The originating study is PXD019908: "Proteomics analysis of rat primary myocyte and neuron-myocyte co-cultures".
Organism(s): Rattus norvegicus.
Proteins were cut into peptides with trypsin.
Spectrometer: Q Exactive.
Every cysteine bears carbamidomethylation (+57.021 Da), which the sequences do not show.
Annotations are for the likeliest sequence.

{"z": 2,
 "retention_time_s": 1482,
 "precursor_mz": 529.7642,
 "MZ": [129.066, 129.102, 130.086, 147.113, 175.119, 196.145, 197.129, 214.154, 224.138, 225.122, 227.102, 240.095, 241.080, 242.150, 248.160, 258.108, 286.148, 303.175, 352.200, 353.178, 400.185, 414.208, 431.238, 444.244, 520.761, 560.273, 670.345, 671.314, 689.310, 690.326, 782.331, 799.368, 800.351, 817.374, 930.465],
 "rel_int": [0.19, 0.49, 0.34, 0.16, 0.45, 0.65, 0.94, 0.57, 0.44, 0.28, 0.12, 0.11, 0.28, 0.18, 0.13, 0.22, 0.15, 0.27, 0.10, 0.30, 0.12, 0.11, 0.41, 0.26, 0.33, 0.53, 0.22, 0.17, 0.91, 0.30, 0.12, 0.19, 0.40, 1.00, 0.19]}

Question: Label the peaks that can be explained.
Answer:
175.119 → y1 +R
303.175 → y2 +Q
431.238 → y3 +Q
560.273 → y4 +E
689.310 → y5 +E
817.374 → y6 +Q
930.465 → y7 +L
242.150 → b2 +QL
286.148 → y2-NH3
414.208 → y3-NH3
671.314 → y5-H2O
799.368 → y6-H2O
800.351 → y6-NH3
400.185 → y6-H2O 2+
224.138 → b2-H2O
225.122 → b2-NH3
352.200 → b3-H2O
353.178 → b3-NH3
214.154 → a2
520.761 → parent-H2O 2+
240.095 → int QE-H2O
258.108 → int QE

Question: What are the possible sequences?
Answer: QLQEEQQR [confident, 99%]

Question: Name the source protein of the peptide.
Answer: Plectin (Plec, P30427), residues 2669 to 2676; number of other genes with the same peptide: 1.

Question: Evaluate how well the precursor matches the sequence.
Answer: Error in ppm: -1.3 (calculated m/z 529.7649).

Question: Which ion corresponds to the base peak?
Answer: m/z 817.374, ion y6, the last 6 residues (QEEQQR), charge 1+.